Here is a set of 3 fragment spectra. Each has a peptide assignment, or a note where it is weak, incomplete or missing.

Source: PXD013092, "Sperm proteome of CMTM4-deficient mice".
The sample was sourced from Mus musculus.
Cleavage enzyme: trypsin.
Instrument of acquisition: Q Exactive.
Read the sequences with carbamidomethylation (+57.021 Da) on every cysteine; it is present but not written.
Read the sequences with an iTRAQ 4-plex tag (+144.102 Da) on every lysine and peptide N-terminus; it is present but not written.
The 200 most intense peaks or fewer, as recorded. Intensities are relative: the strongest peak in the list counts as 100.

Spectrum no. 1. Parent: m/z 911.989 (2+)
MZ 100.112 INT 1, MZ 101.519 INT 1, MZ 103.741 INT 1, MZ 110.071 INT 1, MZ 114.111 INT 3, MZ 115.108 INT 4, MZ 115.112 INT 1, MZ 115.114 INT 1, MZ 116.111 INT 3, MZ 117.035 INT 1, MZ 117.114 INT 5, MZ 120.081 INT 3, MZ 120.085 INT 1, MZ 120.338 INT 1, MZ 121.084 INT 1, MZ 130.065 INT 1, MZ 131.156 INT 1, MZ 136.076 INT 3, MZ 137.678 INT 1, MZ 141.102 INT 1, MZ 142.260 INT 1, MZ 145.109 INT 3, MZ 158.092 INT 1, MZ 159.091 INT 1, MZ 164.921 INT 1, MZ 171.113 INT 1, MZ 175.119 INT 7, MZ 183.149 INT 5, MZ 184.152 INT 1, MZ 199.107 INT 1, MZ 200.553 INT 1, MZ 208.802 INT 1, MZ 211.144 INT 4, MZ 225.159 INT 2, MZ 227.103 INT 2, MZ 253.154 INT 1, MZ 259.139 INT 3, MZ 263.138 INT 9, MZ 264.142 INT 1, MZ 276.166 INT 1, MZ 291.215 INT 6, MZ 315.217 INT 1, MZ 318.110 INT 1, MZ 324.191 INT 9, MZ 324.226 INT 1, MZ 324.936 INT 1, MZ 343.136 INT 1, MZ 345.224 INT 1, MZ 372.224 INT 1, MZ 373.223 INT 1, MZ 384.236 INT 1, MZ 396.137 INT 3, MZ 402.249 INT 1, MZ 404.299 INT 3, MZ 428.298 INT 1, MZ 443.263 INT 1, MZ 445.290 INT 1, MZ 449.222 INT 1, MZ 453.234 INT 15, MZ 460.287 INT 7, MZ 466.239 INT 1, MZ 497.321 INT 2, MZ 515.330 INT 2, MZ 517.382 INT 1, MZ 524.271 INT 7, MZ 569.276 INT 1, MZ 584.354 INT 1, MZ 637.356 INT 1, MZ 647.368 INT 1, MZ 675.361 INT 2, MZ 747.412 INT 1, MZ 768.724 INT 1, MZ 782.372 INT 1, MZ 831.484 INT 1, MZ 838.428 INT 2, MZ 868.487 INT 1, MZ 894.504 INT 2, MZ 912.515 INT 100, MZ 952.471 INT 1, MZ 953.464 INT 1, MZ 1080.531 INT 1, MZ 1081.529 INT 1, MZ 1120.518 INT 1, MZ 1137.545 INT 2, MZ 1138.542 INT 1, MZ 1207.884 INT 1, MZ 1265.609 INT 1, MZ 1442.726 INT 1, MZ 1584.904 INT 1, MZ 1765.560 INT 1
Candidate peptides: unassigned

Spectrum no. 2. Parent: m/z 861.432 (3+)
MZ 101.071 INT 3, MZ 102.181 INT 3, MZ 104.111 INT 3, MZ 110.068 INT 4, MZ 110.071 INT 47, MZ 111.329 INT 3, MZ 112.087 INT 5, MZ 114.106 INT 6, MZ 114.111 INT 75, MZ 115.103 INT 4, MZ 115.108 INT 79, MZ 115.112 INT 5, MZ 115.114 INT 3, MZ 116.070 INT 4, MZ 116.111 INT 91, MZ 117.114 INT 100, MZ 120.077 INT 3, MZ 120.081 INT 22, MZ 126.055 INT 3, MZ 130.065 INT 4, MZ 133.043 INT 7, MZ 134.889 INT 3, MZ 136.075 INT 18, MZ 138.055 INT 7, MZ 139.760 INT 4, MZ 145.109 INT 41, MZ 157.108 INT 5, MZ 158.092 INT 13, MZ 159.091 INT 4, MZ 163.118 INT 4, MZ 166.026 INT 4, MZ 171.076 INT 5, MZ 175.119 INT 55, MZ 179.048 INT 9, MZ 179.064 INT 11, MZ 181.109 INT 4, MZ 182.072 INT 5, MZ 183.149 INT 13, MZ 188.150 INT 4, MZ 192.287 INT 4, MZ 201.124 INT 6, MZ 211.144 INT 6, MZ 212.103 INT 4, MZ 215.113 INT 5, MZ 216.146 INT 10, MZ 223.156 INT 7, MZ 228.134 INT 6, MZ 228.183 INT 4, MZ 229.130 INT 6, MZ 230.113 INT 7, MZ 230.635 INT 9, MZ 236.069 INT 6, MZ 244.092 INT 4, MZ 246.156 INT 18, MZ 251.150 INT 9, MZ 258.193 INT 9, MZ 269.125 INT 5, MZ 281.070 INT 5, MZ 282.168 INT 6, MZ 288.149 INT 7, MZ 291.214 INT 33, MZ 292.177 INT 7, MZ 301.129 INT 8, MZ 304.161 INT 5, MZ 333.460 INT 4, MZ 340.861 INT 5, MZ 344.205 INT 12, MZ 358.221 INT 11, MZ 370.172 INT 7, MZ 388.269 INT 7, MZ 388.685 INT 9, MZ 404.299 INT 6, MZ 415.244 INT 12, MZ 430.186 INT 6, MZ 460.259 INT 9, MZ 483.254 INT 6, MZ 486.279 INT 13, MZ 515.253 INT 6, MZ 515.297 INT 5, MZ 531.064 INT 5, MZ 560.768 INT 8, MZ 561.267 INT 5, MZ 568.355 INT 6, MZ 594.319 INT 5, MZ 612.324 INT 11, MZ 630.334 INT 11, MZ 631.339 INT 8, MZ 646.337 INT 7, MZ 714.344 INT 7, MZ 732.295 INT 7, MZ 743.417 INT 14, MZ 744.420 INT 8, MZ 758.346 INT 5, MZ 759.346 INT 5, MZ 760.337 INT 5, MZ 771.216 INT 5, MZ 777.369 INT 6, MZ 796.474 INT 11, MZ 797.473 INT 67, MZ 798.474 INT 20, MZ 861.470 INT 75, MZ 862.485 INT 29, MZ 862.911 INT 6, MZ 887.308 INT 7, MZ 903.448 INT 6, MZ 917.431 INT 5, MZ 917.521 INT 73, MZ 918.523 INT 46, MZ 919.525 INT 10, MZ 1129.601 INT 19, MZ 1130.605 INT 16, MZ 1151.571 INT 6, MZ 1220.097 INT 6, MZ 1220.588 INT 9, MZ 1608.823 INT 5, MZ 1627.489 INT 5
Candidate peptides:
1) AQAASGICAHLNDPDPSGQLLFR 95%
Intensity explained: 56%
Protein: Cilia- and flagella-associated protein 69 (Cfap69, Q8BH53)
Marked peaks: imm. Q 101.07 | imm. H 110.07 | imm. R-NH3 112.09 | tag reporter 114.11 | tag reporter 114.11 | tag reporter 115.10 | tag reporter 115.11 | tag reporter 115.11 | tag reporter 115.11 | tag reporter 116.11 | tag reporter 117.11 | imm. F 120.08 | imm. C(cam) 133.04 | intact tag 145.11 | y1-H2O 157.11 | y1-NH3 158.09 | y1 175.12 | a1 188.15 | int. AAS-H2O 212.10 | b1 216.15 | int. AAS 230.11 | b2 344.21 | int. PSGQ 370.17 | b3 415.24 | int. PSGQL 483.25 | b4 486.28 | b6-H2O 612.32 | b6 630.33 | b6+i 631.34 | b7 743.42 | b7+i 744.42 | b8 903.45 | y8 917.52 | y8+i 918.52 | y8+2i 919.53 | y10 1129.60 | y10+i 1130.61 | y14 1608.82

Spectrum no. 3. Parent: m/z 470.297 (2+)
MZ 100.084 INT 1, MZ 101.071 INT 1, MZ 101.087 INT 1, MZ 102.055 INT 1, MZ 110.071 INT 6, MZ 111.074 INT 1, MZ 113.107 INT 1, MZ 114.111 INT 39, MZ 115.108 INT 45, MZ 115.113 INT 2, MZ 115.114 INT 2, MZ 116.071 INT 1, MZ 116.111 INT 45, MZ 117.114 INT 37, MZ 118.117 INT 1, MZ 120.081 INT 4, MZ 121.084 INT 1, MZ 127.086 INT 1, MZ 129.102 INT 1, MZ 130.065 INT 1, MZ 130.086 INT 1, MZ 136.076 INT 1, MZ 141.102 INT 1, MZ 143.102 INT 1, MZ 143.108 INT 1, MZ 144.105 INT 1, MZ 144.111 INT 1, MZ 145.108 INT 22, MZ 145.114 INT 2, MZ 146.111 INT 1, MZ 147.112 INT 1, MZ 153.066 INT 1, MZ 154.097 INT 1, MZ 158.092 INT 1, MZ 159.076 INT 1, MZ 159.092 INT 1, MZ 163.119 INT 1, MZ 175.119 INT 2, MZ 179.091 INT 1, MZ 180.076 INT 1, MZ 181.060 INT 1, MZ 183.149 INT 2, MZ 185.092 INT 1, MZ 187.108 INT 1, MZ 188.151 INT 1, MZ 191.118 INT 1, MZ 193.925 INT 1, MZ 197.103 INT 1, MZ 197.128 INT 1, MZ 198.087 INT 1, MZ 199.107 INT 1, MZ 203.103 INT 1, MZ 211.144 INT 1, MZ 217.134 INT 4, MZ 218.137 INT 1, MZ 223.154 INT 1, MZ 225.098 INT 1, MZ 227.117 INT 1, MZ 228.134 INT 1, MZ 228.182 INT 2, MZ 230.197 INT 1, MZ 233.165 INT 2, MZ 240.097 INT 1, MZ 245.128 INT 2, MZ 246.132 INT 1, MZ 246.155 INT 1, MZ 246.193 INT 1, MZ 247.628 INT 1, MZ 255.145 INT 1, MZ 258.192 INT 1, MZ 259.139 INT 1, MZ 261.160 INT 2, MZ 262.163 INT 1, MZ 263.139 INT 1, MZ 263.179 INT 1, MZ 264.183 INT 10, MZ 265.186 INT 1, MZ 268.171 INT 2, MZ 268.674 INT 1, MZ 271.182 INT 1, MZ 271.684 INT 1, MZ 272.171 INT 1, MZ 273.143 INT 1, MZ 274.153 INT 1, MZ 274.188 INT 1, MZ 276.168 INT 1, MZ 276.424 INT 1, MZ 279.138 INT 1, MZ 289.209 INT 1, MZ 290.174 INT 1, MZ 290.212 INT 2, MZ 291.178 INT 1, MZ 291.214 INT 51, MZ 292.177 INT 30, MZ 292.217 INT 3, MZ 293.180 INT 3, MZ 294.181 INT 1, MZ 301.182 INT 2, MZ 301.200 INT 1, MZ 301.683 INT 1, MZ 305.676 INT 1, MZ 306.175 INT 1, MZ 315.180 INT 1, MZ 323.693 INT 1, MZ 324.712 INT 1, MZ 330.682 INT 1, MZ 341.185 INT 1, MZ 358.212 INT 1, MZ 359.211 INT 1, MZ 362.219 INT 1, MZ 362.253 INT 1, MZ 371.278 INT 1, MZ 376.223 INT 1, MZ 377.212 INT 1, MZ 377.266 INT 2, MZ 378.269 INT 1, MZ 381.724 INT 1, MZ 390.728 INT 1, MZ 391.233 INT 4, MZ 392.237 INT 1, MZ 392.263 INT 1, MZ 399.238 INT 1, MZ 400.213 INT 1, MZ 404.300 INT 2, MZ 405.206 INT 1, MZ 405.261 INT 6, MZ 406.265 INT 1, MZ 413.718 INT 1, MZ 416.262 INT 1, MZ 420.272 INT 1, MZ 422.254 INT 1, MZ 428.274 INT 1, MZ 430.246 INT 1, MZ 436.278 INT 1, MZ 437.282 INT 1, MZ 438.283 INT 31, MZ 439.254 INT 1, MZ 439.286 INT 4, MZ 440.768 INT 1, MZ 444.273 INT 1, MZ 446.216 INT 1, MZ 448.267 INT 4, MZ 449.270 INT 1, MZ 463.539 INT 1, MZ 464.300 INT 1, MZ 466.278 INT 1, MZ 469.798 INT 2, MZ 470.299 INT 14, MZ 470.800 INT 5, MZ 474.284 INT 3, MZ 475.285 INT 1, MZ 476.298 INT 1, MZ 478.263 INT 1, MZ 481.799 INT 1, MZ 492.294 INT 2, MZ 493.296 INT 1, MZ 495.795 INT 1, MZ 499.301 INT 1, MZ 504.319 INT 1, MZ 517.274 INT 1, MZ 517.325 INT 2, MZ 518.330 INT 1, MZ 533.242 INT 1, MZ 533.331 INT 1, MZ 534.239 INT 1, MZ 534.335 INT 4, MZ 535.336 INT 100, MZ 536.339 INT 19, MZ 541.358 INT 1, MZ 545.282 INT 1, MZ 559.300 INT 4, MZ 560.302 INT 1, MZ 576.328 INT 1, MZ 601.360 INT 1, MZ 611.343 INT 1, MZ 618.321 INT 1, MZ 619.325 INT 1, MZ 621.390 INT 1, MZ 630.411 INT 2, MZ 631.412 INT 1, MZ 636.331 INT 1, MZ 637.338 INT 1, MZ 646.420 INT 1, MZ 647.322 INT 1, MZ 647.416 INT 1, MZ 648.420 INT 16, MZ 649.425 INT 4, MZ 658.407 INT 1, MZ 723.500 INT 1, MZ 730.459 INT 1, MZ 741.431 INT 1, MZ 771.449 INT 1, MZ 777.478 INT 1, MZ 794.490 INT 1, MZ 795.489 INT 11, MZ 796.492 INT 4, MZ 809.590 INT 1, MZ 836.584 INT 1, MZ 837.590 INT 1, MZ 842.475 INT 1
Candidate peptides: no confident match